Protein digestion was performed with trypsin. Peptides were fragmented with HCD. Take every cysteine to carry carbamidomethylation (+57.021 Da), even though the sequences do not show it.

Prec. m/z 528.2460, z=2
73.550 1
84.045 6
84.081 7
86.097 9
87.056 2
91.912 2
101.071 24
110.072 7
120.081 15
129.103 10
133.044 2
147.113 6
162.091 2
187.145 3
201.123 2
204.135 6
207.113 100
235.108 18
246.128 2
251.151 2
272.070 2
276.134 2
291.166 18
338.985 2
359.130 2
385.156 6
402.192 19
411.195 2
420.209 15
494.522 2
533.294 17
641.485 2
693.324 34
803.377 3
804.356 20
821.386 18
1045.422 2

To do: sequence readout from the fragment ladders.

Precursor m/z 528.2460, charge 2+, neutral mass 1054.477 Da.

Take water plus a proton (19.018) as the start and read the y series from the C-terminus:
y1 147.113: +128.095 = K
y2 204.135: +57.022 = G
y3 291.166: +87.031 = S
y4 420.209: +129.043 = E
y5 533.294: +113.085 = L/I
y6 693.324: +160.030 = C(+57.02)
y7 821.386: +128.062 = Q
Going from the last y ion to the whole peptide (MH+): 234.10 = a gap, perhaps A + Y, or F + S, or H + P

The steps fix (234.10 Da)QCLESGK, where a mass stands for residues that they leave open. I and L are not distinguished.

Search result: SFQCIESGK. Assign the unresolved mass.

SF accounts for the 234.10 gap (calc. 234.100).
The peptide's calculated mass is 1054.475 Da.

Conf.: very strong
Marked peaks:
| m/z | ion |
|---|---|
| 84.045 | immonium E-H2O |
| 84.081 | immonium K-NH3 |
| 86.097 | immonium L/I |
| 101.071 | immonium Q |
| 120.081 | immonium F |
| 129.103 | y1-H2O+ |
| 133.044 | immonium C(cam) |
| 147.113 | y1+ |
| 204.135 | y2+ |
| 207.113 | a2+ |
| 235.108 | b2+ |
| 276.134 | internal FQ |
| 291.166 | y3+ |
| 411.195 | y7++ |
| 420.209 | y4+ |
| 533.294 | y5+ |
| 693.324 | y6+ |
| 803.377 | y7-H2O+ |
| 804.356 | y7-NH3+ |
| 821.386 | y7+ |